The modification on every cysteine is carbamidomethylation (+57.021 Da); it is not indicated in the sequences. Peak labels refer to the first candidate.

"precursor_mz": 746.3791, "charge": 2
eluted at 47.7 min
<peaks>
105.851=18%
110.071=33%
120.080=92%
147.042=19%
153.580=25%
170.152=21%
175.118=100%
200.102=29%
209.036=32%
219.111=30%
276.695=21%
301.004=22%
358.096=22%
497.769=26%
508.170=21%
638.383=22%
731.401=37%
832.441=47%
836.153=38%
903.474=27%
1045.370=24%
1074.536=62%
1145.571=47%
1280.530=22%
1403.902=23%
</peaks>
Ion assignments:
ion	m/z
y1 +R	175.118
y6	731.401
y7 +T	832.441
y8 +A	903.474
y10 +GN	1074.536
y11 +A	1145.571
b2 +FA	219.111
int(AQ)	200.102
imm F	120.080
Best hit: FAQAGNATTNILDR
Certainty: 0.99
Other possibilities: nothing close
Modifications: none
Chemical formula: C63H102N20O22
Calculated mass: 1490.7478 Da
Bonds covered: 7 of 13
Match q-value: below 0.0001
Organism: Nitrospira moscoviensis
Neutral mass: 1490.744 Da
Stretches of unproven order: F1-A2, G5-N6, T9-D13

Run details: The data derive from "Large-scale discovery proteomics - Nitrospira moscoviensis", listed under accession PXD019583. Sample species: Nitrospira moscoviensis. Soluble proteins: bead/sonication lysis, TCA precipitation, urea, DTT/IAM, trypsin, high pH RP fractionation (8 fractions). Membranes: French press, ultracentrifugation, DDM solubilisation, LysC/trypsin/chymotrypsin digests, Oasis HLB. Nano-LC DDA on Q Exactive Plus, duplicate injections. Experimental condition: run type: fraction series; strain: M-1; genome: NZ_CP011801.1; material: cells; medium: NOB mineral salts medium with nitrite; setting: membrane bioreactor, steady state; extract: soluble protein fraction, high pH reversed-phase fractionated; fraction: high pH fraction 8. The protease here was trypsin.